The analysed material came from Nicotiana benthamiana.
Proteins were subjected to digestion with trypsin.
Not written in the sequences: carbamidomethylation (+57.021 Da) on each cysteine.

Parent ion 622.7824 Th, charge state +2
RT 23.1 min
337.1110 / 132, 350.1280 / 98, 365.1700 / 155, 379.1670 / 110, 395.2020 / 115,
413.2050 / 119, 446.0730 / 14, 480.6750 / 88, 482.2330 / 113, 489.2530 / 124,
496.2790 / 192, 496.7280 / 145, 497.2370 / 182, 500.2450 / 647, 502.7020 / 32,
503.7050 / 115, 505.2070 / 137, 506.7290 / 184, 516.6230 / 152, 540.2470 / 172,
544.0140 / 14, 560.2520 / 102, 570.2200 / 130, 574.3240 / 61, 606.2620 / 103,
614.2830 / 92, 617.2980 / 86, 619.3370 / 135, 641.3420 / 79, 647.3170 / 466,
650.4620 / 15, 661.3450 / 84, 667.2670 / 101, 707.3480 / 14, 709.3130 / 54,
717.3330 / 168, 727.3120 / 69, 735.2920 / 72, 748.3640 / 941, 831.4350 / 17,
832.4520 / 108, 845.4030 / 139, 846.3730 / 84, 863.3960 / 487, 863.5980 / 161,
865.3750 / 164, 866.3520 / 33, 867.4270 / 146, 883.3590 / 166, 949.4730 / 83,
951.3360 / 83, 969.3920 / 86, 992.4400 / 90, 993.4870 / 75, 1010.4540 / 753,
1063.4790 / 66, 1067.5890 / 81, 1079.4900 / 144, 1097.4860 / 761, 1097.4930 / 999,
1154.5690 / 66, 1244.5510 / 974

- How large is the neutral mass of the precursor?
  In daltons, 1243.550, from (m/z − 1.00728) × 2.

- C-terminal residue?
  K, that is, lysine.

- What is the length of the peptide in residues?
  A total of 10 residues.

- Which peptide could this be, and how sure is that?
  FSFDTFSHEK (confidence 99%)

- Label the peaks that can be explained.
  500.2450 -> y4; 647.3170 -> y5; 748.3640 -> y6; 863.3960 -> y7; 1010.4540 -> y8; 1097.4930 -> y9; 969.3920 -> b8; 395.2020 -> y3-H2O; 482.2330 -> y4-H2O; 846.3730 -> y7-NH3; 992.4400 -> y8-H2O; 496.7280 -> y8-H2O++; 1079.4900 -> y9-H2O; 540.2470 -> y9-H2O++; 727.3120 -> b6-H2O

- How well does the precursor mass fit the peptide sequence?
  The expected m/z is 622.7828, making the error -0.6 ppm.

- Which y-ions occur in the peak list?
  y4, y5, y6, y7, y8 and y9.